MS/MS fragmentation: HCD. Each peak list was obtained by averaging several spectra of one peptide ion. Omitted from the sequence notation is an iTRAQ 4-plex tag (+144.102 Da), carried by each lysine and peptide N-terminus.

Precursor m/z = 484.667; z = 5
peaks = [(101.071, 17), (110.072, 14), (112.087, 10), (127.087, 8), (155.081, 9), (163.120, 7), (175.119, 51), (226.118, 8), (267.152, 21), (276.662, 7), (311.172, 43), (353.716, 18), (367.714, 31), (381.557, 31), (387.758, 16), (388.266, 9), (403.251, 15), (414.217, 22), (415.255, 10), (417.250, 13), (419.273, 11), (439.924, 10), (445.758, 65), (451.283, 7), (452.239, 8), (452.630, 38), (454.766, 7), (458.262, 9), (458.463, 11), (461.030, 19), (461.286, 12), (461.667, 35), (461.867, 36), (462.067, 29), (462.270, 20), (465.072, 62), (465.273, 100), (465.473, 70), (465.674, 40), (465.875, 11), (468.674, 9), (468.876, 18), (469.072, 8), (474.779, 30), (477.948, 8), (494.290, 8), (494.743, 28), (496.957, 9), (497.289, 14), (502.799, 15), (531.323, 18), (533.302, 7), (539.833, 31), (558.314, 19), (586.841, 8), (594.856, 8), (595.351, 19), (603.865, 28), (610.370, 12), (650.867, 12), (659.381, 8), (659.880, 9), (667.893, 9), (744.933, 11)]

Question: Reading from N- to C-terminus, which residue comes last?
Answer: Arginine, i.e. R.

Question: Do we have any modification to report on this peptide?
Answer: Yes. What should be reported: phosphorylation on S4.

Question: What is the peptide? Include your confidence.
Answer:
#1 NRHS[Phospho]LVGPQQIGGRPAPVRR	firm

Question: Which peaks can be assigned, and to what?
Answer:
- p-H3PO4 5+ isotope, 465.27
- p-H3PO4 5+ 2nd isotope, 465.47
- b7-H3PO4 2+, 445.76
- p-H3PO4 5+, 465.07
- y1, 175.12
- p-H3PO4 5+ 3rd isotope, 465.67
- b5-H3PO4 2+, 367.71
- y10 2+, 539.83
- y9-NH3 2+, 474.78
- b7 2+, 494.74
- y11 2+, 603.87
- b9-H3PO4 2+, 558.31
- y11-NH3 2+, 595.35
- y10-NH3 2+, 531.32
- Imm-Q, 101.07
- y14 3+ isotope, 497.29
- Imm-H, 110.07
- b6-H3PO4 2+, 417.25
- y14 2+, 744.93
- b2, 415.26
- Imm-R-NH3, 112.09
- y14 3+, 496.96
- internal GP, 155.08
- y12-NH3 2+ isotope, 659.88
- y12 2+, 667.89
- internal GP-CO, 127.09
- y12-NH3 2+, 659.38
- b8-H3PO4 2+, 494.29
- y13 3+, 477.95
- internal PQ, 226.12
- b3 2+, 276.66

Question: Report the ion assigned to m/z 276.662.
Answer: The peak at m/z 276.662 belongs to b3 2+, i.e. the first 3 residues (NRH), charge 2+.